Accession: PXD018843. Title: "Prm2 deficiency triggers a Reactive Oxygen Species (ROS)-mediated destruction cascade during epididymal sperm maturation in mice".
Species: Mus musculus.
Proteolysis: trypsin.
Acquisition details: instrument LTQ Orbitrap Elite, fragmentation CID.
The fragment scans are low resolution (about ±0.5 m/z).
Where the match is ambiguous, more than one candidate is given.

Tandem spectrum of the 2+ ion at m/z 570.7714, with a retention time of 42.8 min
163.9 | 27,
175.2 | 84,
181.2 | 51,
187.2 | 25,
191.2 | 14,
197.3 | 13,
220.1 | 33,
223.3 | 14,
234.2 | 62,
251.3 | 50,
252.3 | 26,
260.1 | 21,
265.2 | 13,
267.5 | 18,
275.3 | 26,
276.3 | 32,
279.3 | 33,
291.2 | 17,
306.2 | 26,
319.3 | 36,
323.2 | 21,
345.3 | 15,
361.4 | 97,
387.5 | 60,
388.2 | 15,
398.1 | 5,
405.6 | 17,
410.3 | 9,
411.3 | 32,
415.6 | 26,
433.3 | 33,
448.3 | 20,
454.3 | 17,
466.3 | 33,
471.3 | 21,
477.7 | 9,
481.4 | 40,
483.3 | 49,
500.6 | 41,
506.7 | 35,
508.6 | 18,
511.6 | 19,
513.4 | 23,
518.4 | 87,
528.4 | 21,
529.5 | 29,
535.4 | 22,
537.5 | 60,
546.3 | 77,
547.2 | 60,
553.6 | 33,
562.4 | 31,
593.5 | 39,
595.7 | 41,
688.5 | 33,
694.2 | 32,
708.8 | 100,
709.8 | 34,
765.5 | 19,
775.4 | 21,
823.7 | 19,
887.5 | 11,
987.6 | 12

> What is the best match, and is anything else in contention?
GPYDIFSGER (confident)

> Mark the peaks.
175.2: y1, 361.4: y3, 433.3: b4, 448.3: y4, 528.4: b5-H2O, 546.3: b5, 595.7: y5, 708.8: y6, 709.8: y6 M+1, 823.7: y7